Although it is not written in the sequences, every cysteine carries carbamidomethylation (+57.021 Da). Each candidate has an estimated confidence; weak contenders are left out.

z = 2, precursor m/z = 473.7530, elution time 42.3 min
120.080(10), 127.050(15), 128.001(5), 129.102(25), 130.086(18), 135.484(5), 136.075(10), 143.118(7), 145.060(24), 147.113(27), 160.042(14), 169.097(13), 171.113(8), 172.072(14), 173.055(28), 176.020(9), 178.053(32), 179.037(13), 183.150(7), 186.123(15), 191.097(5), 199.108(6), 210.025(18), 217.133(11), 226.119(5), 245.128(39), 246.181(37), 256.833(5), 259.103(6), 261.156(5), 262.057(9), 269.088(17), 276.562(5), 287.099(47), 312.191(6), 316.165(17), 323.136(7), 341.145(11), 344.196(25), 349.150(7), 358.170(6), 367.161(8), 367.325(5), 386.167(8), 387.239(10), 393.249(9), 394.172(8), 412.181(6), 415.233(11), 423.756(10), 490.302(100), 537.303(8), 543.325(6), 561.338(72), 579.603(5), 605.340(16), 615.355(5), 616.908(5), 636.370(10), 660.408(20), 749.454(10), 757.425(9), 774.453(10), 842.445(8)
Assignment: DGNVAPFVK (prob. 99%)
PTMs: none; Monoisotopic mass: 945.4920 Da; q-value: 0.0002
Identified fragments: 120.080 is F immonium | 129.102 is y1-18 | 130.086 is y1-17 | 143.118 is int. VA-28 | 145.060 is a2 | 147.113 is y1 | 169.097 is int. AP | 171.113 is int. VA | 172.072 is int. GN | 173.055 is b2 | 217.133 is int. PF-28 | 245.128 is int. PF | 246.181 is y2 | 259.103 is a3 | 269.088 is b3-18 | 287.099 is b3 | 316.165 is int. APF | 344.196 is int. PFV | 358.170 is a4 | 386.167 is b4 | 393.249 is y3 | 415.233 is int. VAPF | 490.302 is y4 | 561.338 is y5 | 660.408 is y6 | 757.425 is y7-17 | 774.453 is y7

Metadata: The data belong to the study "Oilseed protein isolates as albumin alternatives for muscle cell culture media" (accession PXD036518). Sample conditions: organism: Glycine max; material: soybean protein isolate; extract: alkaline extraction, acid precipitation, soluble at pH 7.2, ultrafiltration 3 kDa. Enzymatic digestion was performed using trypsin. Spectra were acquired by HCD fragmentation; the instrument was Orbitrap Exploris 480.